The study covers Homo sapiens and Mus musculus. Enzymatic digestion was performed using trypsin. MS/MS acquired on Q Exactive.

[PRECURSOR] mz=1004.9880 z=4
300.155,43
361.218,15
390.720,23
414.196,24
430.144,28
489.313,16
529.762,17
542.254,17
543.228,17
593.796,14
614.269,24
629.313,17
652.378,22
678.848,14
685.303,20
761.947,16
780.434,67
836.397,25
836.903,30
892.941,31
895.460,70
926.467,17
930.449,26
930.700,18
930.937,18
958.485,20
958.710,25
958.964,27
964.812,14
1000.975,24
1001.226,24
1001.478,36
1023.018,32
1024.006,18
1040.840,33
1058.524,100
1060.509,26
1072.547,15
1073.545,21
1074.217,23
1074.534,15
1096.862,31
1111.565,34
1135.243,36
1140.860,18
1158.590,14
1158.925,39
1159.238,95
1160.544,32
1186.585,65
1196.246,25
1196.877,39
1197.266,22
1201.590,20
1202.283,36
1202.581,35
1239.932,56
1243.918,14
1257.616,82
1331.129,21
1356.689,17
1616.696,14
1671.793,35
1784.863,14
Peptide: DAINQGMDEELERDEKVFLLGEEVAQYDGAYKVSR - very strong, 99%
Chemical formula: C173H270N46O62S
Calculated mass: 4015.9109 Da
Mass error: +3.0 ppm
Intensity explained: 53%
Protein: Pyruvate dehydrogenase E1 component subunit beta, mitochondrial (PDHB, P11177)
Protein's organism: Homo sapiens
What each peak is:
- 361.218: y3
- 489.313: y4
- 652.378: y5
- 780.434: y7
- 390.720: y7(2+)
- 895.460: y8
- 1058.524: y9
- 529.762: y9(2+)
- 1186.585: y10
- 593.796: y10(2+)
- 1257.616: y11
- 629.313: y11(2+)
- 1356.689: y12
- 678.848: y12(2+)
- 1671.793: y15
- 836.397: y15(2+)
- 1784.863: y16
- 892.941: y16(2+)
- 1023.018: y18(2+)
- 1072.547: y19(2+)
- 1159.238: y30(3+)
- 1239.932: y32(3+)
- 300.155: b3
- 414.196: b4
- 542.254: b5
- 1616.696: b14
- 1331.129: b23(2+)
- 836.903: y15(2+) M+1